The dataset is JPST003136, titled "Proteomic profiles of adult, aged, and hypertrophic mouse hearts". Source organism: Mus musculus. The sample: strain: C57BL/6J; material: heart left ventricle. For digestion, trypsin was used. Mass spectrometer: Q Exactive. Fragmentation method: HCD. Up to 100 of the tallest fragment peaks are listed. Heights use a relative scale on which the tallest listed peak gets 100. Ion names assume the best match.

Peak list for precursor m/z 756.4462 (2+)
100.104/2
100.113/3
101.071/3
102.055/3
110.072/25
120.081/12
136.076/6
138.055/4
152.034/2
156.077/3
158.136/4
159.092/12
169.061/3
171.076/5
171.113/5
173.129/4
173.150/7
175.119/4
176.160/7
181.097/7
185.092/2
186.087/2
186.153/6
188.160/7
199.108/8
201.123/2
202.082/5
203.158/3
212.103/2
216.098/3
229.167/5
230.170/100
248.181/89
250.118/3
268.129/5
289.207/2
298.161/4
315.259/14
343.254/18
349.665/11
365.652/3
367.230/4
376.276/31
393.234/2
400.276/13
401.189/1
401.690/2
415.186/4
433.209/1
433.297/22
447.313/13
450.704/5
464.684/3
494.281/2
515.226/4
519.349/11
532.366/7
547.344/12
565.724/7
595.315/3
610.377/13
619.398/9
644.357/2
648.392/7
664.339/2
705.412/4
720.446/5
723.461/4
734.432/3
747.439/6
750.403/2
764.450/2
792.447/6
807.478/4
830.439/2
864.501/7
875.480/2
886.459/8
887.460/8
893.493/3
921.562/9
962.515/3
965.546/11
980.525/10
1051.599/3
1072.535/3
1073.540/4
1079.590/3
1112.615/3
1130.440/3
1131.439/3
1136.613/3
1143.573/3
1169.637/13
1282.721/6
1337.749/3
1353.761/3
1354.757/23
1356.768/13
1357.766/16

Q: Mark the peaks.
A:
376.276 → y(1)
433.297 → y(2)
532.366 → y(3)
619.398 → y(4)
720.446 → y(5)
807.478 → y(6)
864.501 → y(7)
965.546 → y(8)
1112.615 → y(9)
1169.637 → y(10)
343.254 → b(1)
400.276 → b(2)
547.344 → b(3)
648.392 → b(4)
705.412 → b(5)
792.447 → b(6)
893.493 → b(7)
980.525 → b(8)
1079.590 → b(9)
1136.613 → b(10)
875.480 → b(7)-H2O
962.515 → b(8)-H2O
315.259 → a(1)
519.349 → a(3)
764.450 → a(6)
1051.599 → a(9)
747.439 → precursor-H2O²⁺
120.081 → Imm-F
230.170 → whole tag

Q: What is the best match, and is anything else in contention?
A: [TMT6plex]-LGFTGSTSVGK[TMT6plex] (secure, 99%)

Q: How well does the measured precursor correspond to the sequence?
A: m/z (calc) = 756.4453; error = +1.2 ppm.

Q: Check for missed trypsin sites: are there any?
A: No.